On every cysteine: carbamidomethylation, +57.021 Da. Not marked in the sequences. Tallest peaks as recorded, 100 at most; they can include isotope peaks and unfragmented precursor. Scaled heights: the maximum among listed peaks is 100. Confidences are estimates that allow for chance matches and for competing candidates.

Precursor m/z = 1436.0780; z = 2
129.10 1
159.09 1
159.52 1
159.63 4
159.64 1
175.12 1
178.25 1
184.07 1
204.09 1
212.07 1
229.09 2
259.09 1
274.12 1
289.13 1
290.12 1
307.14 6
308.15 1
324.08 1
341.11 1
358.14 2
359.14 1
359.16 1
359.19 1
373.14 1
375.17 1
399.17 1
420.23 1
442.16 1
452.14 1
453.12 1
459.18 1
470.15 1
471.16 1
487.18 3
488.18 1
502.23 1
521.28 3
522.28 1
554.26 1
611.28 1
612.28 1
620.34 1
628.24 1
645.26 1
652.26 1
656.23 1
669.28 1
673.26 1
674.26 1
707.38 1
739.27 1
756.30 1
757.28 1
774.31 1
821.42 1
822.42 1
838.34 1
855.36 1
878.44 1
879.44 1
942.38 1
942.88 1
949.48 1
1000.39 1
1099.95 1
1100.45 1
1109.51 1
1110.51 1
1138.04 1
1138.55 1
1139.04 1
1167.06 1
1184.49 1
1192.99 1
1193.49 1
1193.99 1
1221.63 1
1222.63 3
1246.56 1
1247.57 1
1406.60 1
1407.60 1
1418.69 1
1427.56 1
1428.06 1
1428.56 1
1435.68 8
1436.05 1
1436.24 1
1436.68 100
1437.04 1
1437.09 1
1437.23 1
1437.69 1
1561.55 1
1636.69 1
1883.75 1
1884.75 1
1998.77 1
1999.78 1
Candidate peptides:
- NNEEWTVDSCTECHCQNSVTICK | 99%
Protein: Thrombospondin-1 (THBS1, P07996)
Position in protein: 327-349
Precursor neutral mass: 2870.141 Da
Residues whose order the peaks leave open: S9-C10, T11-E12, C22-K23
Assignments: 307.14 y2+, 420.23 y3+, 521.28 y4+, 620.34 y5+, 707.38 y6+, 821.42 y7+, 949.48 y8+, 1109.51 y9+, 1246.56 y10+, 1406.60 y11+, 1636.69 y13+, 1883.75 y15+, 942.38 y15++, 1998.77 y16+, 1099.95 y18++, 1192.99 y19++, 229.09 b2+, 358.14 b3+, 487.18 b4+, 673.26 b5+, 774.31 b6+, 129.10 y1-H2O+, 289.13 y2-H2O+, 290.12 y2-NH3+, 1184.49 y19-NH3++, 212.07 b2-NH3+, 341.11 b3-NH3+, 470.15 b4-NH3+, 656.23 b5-NH3+, 756.30 b6-H2O+, 757.28 b6-NH3+, 855.36 b7-H2O+, 459.18 a4+, 645.26 a5+, 1427.56 precursor-NH3++, 259.09 int(EE), 274.12 int(IC), 373.14 int(NEE), 375.17 int(TIC), 502.23 int(WTVD), 159.09 imm(W), 308.15 y2+ M+1, 359.14 b3+ M+1, 471.16 b4-NH3+ M+1, 488.18 b4+ M+1, 522.28 y4+ M+1, 674.26 b5+ M+1, 822.42 y7+ M+1, 942.88 y15++ M+1, 1100.45 y18++ M+1, 1110.51 y9+ M+1, 1193.49 y19++ M+1, 1193.99 y19++ M+2, 1247.57 y10+ M+1, 1407.60 y11+ M+1, 1428.06 precursor-NH3++ M+1, 1428.56 precursor-NH3++ M+2, 1884.75 y15+ M+1, 1999.78 y16+ M+1

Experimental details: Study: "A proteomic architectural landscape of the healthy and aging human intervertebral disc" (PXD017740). Organism(s): Homo sapiens. Peptides were generated by digestion with trypsin. Run on Orbitrap Fusion Lumos, fragmented with HCD.